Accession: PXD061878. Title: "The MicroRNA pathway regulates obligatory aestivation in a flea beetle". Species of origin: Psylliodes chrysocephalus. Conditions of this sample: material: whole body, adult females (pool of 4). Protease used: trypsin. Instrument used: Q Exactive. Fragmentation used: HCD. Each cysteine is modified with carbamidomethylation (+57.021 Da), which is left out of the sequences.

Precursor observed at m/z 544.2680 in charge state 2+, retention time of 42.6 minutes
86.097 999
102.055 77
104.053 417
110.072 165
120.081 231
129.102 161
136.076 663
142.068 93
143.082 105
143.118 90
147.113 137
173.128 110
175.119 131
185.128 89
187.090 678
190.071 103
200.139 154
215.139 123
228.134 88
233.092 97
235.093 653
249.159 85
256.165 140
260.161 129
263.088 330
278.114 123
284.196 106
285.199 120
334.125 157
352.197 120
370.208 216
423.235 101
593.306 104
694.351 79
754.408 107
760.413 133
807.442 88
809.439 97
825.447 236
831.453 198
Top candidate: MMAAELAHTL (prob. 55%)
Neutral mass: 1086.521 Da
Assigned peaks: 86.097 is Imm-L/I, 102.055 is Imm-E, 104.053 is Imm-M, 110.072 is Imm-H, 143.082 is internal AA, 185.128 is internal LA, 215.139 is y2-H2O, 235.093 is a2, 263.088 is b2, 334.125 is b3, 352.197 is y3-H2O, 370.208 is y3, 423.235 is y4-H2O, 754.408 is y7, 807.442 is y8-H2O, 825.447 is y8